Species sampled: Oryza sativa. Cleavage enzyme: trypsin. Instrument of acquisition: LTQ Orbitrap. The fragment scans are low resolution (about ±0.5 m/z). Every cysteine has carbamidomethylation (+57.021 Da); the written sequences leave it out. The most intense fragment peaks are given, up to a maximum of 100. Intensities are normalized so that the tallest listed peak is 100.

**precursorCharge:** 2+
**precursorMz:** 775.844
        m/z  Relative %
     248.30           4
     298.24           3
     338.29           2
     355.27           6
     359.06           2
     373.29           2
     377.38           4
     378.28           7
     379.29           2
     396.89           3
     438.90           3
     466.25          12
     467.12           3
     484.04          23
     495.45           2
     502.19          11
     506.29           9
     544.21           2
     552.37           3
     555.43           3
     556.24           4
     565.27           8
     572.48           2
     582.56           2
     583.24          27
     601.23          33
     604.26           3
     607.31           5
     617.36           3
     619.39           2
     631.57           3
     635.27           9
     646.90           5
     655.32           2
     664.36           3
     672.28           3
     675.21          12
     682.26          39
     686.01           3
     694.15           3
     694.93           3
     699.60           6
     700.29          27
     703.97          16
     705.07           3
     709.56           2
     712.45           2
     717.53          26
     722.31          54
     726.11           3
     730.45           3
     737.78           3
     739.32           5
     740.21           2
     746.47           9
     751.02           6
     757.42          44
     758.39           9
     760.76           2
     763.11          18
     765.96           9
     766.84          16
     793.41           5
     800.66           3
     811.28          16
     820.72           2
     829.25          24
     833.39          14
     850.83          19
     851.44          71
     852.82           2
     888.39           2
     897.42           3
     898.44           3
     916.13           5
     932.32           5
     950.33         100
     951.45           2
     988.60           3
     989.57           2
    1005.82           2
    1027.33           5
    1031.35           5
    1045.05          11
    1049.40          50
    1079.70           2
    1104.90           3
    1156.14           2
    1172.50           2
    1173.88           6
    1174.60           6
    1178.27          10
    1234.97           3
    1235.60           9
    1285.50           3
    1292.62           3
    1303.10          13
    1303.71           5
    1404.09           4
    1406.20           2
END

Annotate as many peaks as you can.
506.29 = y4 | 635.27 = y5 | 722.31 = y6 | 851.44 = y7 | 950.33 = y8 | 1049.40 = y9 | 1178.27 = y10 | 1235.60 = y11 | 1292.62 = y12 | 675.21 = y13²⁺ | 703.97 = y14²⁺ | 502.19 = b7 | 601.23 = b8 | 700.29 = b9 | 829.25 = b10 | 1174.60 = b13 | 359.06 = y3-H2O | 833.39 = y7-H2O | 932.32 = y8-H2O | 1031.35 = y9-H2O | 484.04 = b7-H2O | 583.24 = b8-H2O | 682.26 = b9-H2O | 811.28 = b10-H2O | 898.44 = b11-H2O | 1027.33 = b12-H2O | 1285.50 = b14-H2O | 766.84 = parent-H2O²⁺ | 951.45 = y8 iso1

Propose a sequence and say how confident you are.
SGGGGGEVVESEEETK
Assignment confidence: high

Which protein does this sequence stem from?
Os08g0519600 protein (Os08g0519600, Q6ZBK5), residues 15 to 30.

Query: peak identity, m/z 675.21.
m/z: 675.21 | Ion: y13²⁺ | Description: the last 13 residues (GGGEVVESEEETK), charge 2+

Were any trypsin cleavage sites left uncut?
There are none.